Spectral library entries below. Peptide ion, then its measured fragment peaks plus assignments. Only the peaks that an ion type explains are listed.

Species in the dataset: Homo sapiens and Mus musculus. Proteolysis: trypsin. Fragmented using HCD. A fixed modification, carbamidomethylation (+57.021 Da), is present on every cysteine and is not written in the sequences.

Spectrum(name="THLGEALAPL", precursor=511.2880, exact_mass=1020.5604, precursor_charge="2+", peakList=[(110.072, 3, "H immonium"), (141.102, 2, "int(AP-CO)"), (169.098, 3, "int(AP)"), (221.104, 1, "b2-H2O"), (229.155, 100, "y2"), (239.114, 12, "b2"), (251.150, 2, "int(HL)"), (258.109, 1, "int(GEA)"), (300.192, 4, "y3"), (334.189, 1, "b3-H2O"), (352.198, 9, "b3"), (371.192, 2, "int(LGEA)"), (409.219, 2, "b4"), (437.214, 1, "int(HLGE)"), (520.251, 1, "b5-H2O"), (538.263, 5, "b5"), (581.303, 3, "a6"), (591.291, 3, "b6-H2O"), (609.300, 15, "b6"), (694.392, 4, "a7"), (704.372, 2, "b7-H2O"), (722.385, 12, "b7"), (765.427, 3, "a8"), (775.413, 3, "b8-H2O"), (793.421, 10, "b8")])
Confidence: confident

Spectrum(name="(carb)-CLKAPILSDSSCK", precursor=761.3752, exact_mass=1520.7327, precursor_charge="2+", peakList=[(129.103, 100, "y1-H2O"), (130.086, 15, "y1-NH3"), (133.043, 24, "C(cam) immonium"), (147.113, 28, "y1"), (176.049, 12, "a1"), (204.044, 65, "b1"), (307.144, 14, "y2"), (317.129, 29, "b2"), (481.209, 22, "y4"), (498.255, 10, "b4-H2O"), (516.259, 26, "b4"), (596.239, 10, "y5"), (683.266, 23, "y6"), (1006.489, 93, "y9"), (1077.526, 45, "y10"), (1205.624, 15, "y11")])
Confidence: fairly confident